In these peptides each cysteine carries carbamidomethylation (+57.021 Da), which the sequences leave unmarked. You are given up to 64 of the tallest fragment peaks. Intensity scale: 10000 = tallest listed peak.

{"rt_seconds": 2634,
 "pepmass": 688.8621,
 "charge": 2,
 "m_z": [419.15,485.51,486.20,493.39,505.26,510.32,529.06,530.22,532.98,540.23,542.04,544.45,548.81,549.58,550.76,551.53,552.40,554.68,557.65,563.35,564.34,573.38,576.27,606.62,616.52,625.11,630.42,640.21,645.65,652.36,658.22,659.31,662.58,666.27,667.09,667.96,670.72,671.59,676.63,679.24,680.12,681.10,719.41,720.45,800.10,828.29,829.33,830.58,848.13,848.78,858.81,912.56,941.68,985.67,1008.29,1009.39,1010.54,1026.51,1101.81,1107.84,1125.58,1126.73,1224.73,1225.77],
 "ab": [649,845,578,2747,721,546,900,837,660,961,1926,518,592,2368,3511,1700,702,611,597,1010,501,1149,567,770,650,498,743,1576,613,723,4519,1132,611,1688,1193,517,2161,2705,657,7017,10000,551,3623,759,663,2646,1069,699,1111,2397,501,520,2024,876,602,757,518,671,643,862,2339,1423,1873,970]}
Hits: {"FEDHEGLPTVVK[+6.0201]": "99%"}
Formula: C56[13C]6H95N15O20
Calculated monoisotopic mass: 1375.7079 Da
Share of listed intensity explained: 52%
Bond coverage: 9 of 11
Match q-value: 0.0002
From protein: Cysteine--tRNA ligase, cytoplasmic (Cars1, Q9ER72)
Position in protein: 712-723
Organism: Mus musculus
Neutral mass: 1375.710 Da
Order taken from the database: F1-E2, P8-T9
Fragment matches:
493.39 → y9^2
529.06 → b4
549.58 → y5
550.76 → y10^2
563.35 → b10^2
640.21 → b5-18
658.22 → b5
659.31 → b5+i
662.58 → y6
680.12 → precursor-18^2
719.41 → y7
720.45 → y7+i
828.29 → b7
829.33 → b7+i
830.58 → y8-18
848.78 → y8
985.67 → y9
1026.51 → b9
1125.58 → b10
1126.73 → b10+i
1224.73 → b11
1225.77 → b11+i

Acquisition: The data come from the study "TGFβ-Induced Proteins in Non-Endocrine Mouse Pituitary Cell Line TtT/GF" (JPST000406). The specimen is from Mus musculus. Conditions of this sample: strain: TtT/GF; material: cultured cells; silac mix: vehicle (light) and TGFβ (heavy); fraction: fraction 4. Enzyme used for proteolysis: trypsin. Instrument for these spectra: LTQ Orbitrap. The fragment scans are low resolution (about ±0.5 m/z).